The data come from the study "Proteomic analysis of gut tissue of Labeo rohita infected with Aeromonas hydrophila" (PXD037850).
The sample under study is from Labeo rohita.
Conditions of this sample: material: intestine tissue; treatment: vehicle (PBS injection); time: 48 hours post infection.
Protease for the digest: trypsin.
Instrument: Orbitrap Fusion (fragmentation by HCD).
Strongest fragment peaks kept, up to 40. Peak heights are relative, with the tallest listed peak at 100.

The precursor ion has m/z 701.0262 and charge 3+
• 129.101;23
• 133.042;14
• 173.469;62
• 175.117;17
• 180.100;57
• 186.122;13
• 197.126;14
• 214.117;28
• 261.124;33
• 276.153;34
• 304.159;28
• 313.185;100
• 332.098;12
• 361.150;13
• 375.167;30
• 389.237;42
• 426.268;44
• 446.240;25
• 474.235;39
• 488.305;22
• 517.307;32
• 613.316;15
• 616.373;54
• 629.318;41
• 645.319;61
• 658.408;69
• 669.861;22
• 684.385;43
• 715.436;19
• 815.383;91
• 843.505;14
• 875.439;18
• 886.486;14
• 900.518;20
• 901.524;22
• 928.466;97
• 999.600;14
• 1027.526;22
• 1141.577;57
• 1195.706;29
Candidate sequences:
  GNC[+57.0215]SAC[+57.0215]QKPVVGQVVTALGR: probable, 90%
Molecular formula: C86H149N29O28S2; Calculated monoisotopic mass: 2100.0568 Da; Precursor mass error: -0.0 ppm; Matched intensity: 18%; Bonds covered: 9 of 19; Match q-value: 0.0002; Precursor neutral mass: 2100.057 Da
Annotation:
* 175.12 = y1
* 517.31 = y5
* 616.37 = y6
* 715.44 = y7
* 843.51 = y8
* 900.52 = y9
* 999.60 = y10
* 1195.71 = y12
* 332.10 = b3
* 133.04 = imm. C(cam)
* 901.52 = y9 isotope
Apparently also in the isolation window: IM[+15.9949]NVIGEPIDER, 2+, precursor 701.36. Ions: b2 261.12, y2 304.16, b3 375.17, b4 474.24, y5 629.32, y7 815.38, y8 928.47, y10 1141.58